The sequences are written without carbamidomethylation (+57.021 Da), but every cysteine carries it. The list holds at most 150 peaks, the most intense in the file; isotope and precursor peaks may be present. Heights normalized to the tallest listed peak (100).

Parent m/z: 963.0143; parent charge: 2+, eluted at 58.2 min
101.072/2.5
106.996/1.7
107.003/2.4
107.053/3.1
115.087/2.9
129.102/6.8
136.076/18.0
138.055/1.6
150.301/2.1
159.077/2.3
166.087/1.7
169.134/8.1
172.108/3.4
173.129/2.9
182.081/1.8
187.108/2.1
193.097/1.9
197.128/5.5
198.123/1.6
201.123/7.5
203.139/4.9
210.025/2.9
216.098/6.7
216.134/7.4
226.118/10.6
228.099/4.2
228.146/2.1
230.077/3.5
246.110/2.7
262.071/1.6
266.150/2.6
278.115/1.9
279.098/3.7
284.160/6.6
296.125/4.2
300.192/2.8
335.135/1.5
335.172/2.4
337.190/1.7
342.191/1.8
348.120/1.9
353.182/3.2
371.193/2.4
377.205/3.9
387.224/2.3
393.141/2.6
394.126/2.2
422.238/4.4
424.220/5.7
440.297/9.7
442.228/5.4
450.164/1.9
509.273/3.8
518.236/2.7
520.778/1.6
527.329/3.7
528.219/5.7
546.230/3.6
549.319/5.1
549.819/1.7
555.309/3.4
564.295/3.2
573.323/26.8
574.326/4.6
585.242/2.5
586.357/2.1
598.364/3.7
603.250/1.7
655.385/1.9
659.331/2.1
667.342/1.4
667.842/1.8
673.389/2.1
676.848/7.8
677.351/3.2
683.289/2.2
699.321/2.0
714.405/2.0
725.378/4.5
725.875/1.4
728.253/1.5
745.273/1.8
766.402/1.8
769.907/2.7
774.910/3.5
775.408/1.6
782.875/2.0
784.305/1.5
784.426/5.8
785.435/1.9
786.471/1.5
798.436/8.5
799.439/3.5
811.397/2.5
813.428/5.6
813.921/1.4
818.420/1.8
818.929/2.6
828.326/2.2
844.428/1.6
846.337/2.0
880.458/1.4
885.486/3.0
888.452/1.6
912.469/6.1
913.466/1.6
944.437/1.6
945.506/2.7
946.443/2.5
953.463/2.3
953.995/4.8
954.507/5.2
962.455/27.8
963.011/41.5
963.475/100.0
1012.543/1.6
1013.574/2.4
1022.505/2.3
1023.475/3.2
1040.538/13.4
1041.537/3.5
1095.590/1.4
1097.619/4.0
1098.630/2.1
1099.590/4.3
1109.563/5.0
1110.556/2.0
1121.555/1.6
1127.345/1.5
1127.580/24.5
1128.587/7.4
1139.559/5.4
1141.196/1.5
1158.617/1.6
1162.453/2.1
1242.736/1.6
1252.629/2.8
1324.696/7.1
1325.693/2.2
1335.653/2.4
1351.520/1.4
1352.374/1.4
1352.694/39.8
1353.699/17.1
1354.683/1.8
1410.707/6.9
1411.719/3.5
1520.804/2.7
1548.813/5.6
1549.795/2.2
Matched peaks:
- y2+ +AL, 203.139
- y4+ +SS, 377.205
- y6+ +PV, 573.323
- y8+ +PQ, 798.436
- b2+ +AR, 228.146
- b4+ +IV, 440.297
- b5+ +S, 527.329
- b6+ +A, 598.364
- b7+ +G, 655.385
- b8+ +E, 784.426
- b10+ +QQ, 1040.538
- b10++, 520.778
- b11+ +S, 1127.580
- b11++, 564.295
- b13+ +PQ, 1352.694
- b13++, 676.848
- b14++ +P, 725.378
- b15+ +V, 1548.813
- b15++, 774.910
- b16++ +S, 818.420
- y6-H2O+, 555.309
- y12-H2O+, 1252.629
- b11-H2O+, 1109.563
- b13-NH3+, 1335.653
- b13-H2O++, 667.842
- b15-NH3++, 766.402
- b18-H2O++, 888.452
- a11+, 1099.590
- a13+, 1324.696
- p-H2O++, 953.995
- p++, 963.011
- internal SA, 159.077
- internal PV-CO, 169.134
- internal VS, 187.108
- internal PV, 197.128
- internal PQ-CO, 198.123
- internal QS, 216.098
- internal PQ, 226.118
- internal SSA-H2O, 228.099
- internal SSA, 246.110
- internal PVS-H2O, 266.150
- internal PVS, 284.160
- internal IVS, 300.192
- internal PVSS, 371.193
- internal PQPV, 422.238
- internal PVSSA, 442.228
- internal PQPVS, 509.273
- immonium Q, 101.072
- y6+ 13C, 574.326
- b13++ 13C, 677.351
- b14++ 13C, 725.875
- b15++ 13C, 775.408
- b8+ 13C, 785.435
- y8+ 13C, 799.439
- b16++ 13C, 818.929
- b10+ 13C, 1041.537
- b11+ 13C, 1128.587
- a13+ 13C, 1325.693
- b13+ 13C, 1353.699
Leading candidate: ARIVSAGEQQSPQPVSSAL (good)
PTMs: none
Molecular formula: C81H137N25O29
Calculated mass: 1924.0014 Da
Precursor error: +6.6 ppm
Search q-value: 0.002
Protein match: Lethal(2) giant larvae protein homolog 1 (LLGL1, Q15334)
Stretches of unproven order: A1-R2, I3-V4, P12-Q13, A18-L19

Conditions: In terms of species, the sample is from Homo sapiens. Sample details: material: prefrontal cortex, sarkosyl-insoluble filament extract; clinical group: FTLD-TDP type C; extract: sarkosyl-insoluble, chymotrypsin digest; fraction: 2. Digestion enzyme: chymotrypsin. Fragment spectra were generated by HCD and measured on Q Exactive Plus.